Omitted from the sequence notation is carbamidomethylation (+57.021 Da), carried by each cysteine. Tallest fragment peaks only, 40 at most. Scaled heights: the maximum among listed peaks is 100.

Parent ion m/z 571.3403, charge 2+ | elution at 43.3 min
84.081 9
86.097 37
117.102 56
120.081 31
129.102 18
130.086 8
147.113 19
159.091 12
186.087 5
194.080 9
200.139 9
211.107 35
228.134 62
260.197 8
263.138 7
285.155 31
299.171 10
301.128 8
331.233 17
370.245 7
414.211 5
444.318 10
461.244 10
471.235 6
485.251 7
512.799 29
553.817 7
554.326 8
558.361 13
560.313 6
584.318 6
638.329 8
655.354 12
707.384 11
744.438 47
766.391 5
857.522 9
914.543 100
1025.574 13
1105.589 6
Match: VQGLWNIAIK [99%]
Chemical formula: C54H88N14O13; Precursor mass error: +0.5 ppm; Explained intensity: 70%; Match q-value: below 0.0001; From protein: Alpha-2-macroglobulin receptor-associated protein (NEZAVI_LOCUS9666, A0A9P0HDL6); Protein positions: 281-290; Protein's organism: Nezara viridula; Observed mass: 1140.666 Da
Peak annotations: y1 at 147.113 | y2 at 260.197 | y3 at 331.233 | y4 at 444.318 | y5 at 558.361 | y6 at 744.438 | y7 at 857.522 | y8 at 914.543 | b2 at 228.134 | b3 at 285.155 | b5 at 584.318 | y1-H2O at 129.102 | y1-NH3 at 130.086 | y9-NH3 at 1025.574 | b2-NH3 at 211.107 | a2 at 200.139 | internal QG at 186.087 | internal QGL at 299.171 | internal WN at 301.128 | internal LWN at 414.211 | internal GLWN at 471.235 | internal QGLW at 485.251 | immonium K-NH3 at 84.081 | immonium L/I at 86.097 | immonium W at 159.091

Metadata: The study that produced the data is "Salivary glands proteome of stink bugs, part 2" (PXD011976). Origin (species): Nezara viridula. Conditions of this sample: material: salivary glands; sex and stage: mature female; extract: soluble protein extract, trypsin digest. Digestion was done with trypsin. Data acquired on Q Exactive Plus.